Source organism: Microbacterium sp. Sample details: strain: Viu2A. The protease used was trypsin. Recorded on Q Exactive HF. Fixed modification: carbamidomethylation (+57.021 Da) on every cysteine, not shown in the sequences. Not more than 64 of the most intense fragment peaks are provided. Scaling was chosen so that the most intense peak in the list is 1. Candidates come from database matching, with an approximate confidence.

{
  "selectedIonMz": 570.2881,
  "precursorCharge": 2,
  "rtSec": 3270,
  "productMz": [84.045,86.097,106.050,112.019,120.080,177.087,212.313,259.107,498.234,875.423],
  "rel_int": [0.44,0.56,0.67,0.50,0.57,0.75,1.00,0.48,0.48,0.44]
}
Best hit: RPYAPGEHGR, probability 0.60
Precursor neutral mass: 1138.562 Da
Explained peaks: 498.234 is y4+, 84.045 is imm(E-H2O)